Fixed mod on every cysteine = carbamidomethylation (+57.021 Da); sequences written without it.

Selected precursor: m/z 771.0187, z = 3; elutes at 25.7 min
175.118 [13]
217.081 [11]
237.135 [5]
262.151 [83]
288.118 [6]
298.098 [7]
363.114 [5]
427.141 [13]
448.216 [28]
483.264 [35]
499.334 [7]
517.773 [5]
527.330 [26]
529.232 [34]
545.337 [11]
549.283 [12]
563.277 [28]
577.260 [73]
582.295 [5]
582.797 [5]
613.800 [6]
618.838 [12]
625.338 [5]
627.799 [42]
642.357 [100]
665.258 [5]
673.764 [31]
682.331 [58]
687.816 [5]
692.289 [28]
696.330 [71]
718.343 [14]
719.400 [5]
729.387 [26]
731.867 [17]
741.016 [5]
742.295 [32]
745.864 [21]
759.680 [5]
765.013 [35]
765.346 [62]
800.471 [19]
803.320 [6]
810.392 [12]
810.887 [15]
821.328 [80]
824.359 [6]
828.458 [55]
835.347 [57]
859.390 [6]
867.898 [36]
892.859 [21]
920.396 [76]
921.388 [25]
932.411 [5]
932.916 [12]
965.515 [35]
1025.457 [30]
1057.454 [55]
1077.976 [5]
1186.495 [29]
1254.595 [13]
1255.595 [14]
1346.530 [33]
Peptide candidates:
- RVSALN[Deamidated]SVHCEHVEDEGESR 99%
Elemental formula: C92H147N31O37S
Calculated monoisotopic mass: 2310.0295 Da
Share of listed intensity explained: 86%
Bond coverage: 15 of 19
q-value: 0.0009
Protein's organism: Homo sapiens
Fragment ions: y1 175.12, internal ES 217.08, internal VH 237.14, y2 262.15, internal HC 298.10, internal HCE 427.14, y4 448.22, b9²⁺ 483.26, a5 499.33, b5 527.33, y9²⁺ 529.23, b10²⁺ 563.28, y5 577.26, b6-NH3 625.34, b11²⁺ 627.80, b6 642.36, y11-NH3²⁺ 665.26, y11²⁺ 673.76, b12-NH3²⁺ 687.82, y6 692.29, b12²⁺ 696.33, b7 729.39, y12²⁺ 742.30, b13²⁺ 745.86, p-H2O³⁺ 765.01, p-NH3³⁺ 765.35, y7-H2O 803.32, b14²⁺ 810.39, b14²⁺ 13C 810.89, y7 821.33, b8 828.46, y14²⁺ 835.35, b15-NH3²⁺ 859.39, b15²⁺ 867.90, y15²⁺ 892.86, y8 920.40, b16²⁺ 932.41, b16²⁺ 13C 932.92, b9 965.52, b18²⁺ 1025.46, y9 1057.45, y19²⁺ 1077.98, y10 1186.50, b11 1254.60, b11 13C 1255.60, y11 1346.53

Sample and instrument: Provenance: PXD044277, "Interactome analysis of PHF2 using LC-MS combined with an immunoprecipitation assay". Sample organism: Homo sapiens. The sample: strain: HepG2; material: cells; genotype: overexpression of Flag/SBP-tagged PHF2; extract: streptavidin affinity pull-down; treatment: bait: Flag/SBP-PHF2. Protease used: trypsin. Precursors were fragmented using HCD; instrument: Q Exactive.